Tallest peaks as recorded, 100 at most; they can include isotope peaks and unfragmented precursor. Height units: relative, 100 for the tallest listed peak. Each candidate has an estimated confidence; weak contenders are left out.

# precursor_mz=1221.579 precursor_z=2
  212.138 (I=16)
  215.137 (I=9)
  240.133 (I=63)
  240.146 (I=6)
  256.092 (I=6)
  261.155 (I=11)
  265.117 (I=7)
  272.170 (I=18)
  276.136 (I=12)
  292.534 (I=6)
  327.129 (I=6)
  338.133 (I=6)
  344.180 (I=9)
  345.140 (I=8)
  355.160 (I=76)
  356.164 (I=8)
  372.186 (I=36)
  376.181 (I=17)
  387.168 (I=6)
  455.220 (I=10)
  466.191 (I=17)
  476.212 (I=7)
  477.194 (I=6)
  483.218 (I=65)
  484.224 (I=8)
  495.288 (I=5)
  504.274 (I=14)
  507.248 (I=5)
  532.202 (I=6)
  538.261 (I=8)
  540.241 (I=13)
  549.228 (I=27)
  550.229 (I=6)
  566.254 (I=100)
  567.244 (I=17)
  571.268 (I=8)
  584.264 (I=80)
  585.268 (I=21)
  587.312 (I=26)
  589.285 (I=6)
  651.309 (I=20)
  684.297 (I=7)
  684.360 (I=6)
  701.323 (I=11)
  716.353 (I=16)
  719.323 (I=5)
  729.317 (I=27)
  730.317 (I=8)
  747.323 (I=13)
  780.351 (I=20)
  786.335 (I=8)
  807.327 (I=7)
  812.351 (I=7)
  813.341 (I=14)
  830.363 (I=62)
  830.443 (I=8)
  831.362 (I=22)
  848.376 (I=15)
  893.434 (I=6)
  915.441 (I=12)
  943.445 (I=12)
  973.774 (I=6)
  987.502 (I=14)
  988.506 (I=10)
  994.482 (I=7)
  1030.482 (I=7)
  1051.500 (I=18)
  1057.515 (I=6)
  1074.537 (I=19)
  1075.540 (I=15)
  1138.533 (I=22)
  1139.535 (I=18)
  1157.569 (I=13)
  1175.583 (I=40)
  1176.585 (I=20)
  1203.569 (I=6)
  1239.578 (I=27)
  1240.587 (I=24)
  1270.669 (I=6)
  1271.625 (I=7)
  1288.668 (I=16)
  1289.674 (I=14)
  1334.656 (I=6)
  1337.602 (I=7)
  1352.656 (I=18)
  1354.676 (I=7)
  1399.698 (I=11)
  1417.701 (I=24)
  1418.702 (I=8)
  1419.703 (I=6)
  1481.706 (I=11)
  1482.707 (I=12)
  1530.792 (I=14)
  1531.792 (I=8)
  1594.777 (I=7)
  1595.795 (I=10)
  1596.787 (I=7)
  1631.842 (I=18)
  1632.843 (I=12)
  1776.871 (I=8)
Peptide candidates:
* [Delta:H(2)C(2)]-VNDQTYTLEITSGTIEM[Oxidation]KDNK (prob. 90%)
PTMs: an acetaldehyde adduct on the N-terminus and oxidation on M17; Monoisotopic mass: 2441.1632 Da; Backbone bonds with an ion: 18 of 20; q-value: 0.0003; Organism: Flavobacterium johnsoniae; Observed mass: 2441.143 Da; Order not shown by the fragments: V1-N2, N20-K21
Explained peaks: [(261.155, "y2 +NK"), (376.181, "y3 +D"), (504.274, "y4 +K"), (651.309, "y5 +M[Oxidation]"), (780.351, "y6 +E"), (893.434, "y7 +I"), (994.482, "y8 +T"), (1051.500, "y9 +G"), (1138.533, "y10 +S"), (1239.578, "y11 +T"), (1352.656, "y12 +I"), (1481.706, "y13 +E"), (1594.777, "y14 +L"), (240.133, "b2 +[Delta:H(2)C(2)]-VN"), (355.160, "b3 +D"), (483.218, "b4 +Q"), (584.264, "b5 +T"), (747.323, "b6 +Y"), (848.376, "b7 +T"), (1203.569, "b10 +LEI"), (587.312, "y5-CH4SO"), (716.353, "y6-CH4SO"), (987.502, "y9-CH4SO"), (1074.537, "y10-CH4SO"), (1288.668, "y12-CH4SO"), (1334.656, "y12-H2O"), (1417.701, "y13-CH4SO"), (1530.792, "y14-CH4SO"), (1631.842, "y15-CH4SO"), (338.133, "b3-NH3"), (466.191, "b4-NH3"), (566.254, "b5-H2O"), (567.244, "b5-NH3"), (729.317, "b6-H2O"), (830.363, "b7-H2O"), (943.445, "b8-H2O"), (212.138, "a2"), (455.220, "a4"), (1175.583, "a10"), (215.137, "TL internal"), (265.117, "TY internal"), (276.136, "M[Oxidation]K internal"), (327.129, "DQT-H2O internal"), (344.180, "TLE internal"), (345.140, "DQT internal"), (356.164, "b3 M+1"), (484.224, "b4 M+1"), (585.268, "b5 M+1"), (730.317, "b6-H2O M+1"), (831.362, "b7-H2O M+1"), (988.506, "y9-CH4SO M+1"), (1075.540, "y10-CH4SO M+1"), (1139.535, "y10 M+1"), (1176.585, "a10 M+1"), (1240.587, "y11 M+1"), (1289.674, "y12-CH4SO M+1"), (1418.702, "y13-CH4SO M+1"), (1419.703, "y13-CH4SO M+2"), (1482.707, "y13 M+1"), (1531.792, "y14-CH4SO M+1"), (1632.843, "y15-CH4SO M+1")]

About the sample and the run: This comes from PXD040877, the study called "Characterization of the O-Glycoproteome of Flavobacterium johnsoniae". organism=Flavobacterium johnsoniae UW101. The sample: strain: UW101; material: soluble fraction; extract: SDS-PAGE gel bands, trypsin digest. Peptides were produced with trypsin as the protease. These spectra were measured on Orbitrap Fusion Lumos.